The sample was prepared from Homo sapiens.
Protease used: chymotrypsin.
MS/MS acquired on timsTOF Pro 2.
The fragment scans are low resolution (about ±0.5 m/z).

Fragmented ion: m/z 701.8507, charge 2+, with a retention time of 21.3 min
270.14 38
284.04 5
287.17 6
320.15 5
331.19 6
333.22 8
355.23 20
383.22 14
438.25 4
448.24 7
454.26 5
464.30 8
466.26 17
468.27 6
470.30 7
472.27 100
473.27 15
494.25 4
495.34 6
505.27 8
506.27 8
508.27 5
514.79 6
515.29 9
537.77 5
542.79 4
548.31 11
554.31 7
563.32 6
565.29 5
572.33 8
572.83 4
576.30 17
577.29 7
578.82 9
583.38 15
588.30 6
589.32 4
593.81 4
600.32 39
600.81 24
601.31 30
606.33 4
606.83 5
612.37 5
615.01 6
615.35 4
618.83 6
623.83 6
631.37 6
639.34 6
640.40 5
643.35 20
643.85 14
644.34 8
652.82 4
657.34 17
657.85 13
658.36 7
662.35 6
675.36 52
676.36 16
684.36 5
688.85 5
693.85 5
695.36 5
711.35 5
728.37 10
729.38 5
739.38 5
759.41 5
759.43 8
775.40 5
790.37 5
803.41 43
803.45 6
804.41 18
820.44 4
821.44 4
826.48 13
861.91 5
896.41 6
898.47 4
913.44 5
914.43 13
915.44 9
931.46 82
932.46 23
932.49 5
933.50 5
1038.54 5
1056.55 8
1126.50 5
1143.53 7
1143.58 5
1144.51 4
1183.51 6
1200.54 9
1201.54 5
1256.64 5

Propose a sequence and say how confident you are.
GDFGKAVQQPDGLA
Certainty: very high, 99%
Other candidates: -

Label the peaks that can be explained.
- 472.27: y5
- 600.32: y6
- 728.37: y7
- 898.47: y9
- 320.15: b3
- 505.27: b5
- 576.30: b6
- 675.36: b7
- 803.41: b8
- 931.46: b9
- 466.26: b9^2
- 1143.53: b11
- 572.33: b11^2
- 1200.54: b12
- 600.81: b12^2
- 454.26: y5-18
- 583.38: y6-17
- 711.35: y7-17
- 657.34: b7-18
- 913.44: b9-18
- 914.43: b9-17
- 1126.50: b11-17
- 1183.51: b12-17
- 548.31: a6
- 775.40: a8
- 473.27: y5+i
- 577.29: b6+i
- 676.36: b7+i
- 729.38: y7+i
- 915.44: b9-17+i
- 932.46: b9+i
- 1201.54: b12+i

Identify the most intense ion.
m/z 472.27 is labelled y5, which refers to the last 5 residues (PDGLA), charge 1+.

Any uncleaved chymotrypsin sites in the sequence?
The peptide has 2, after F3 and L13.

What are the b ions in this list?
b3, b5, b6, b7, b8, b9, b11 and b12.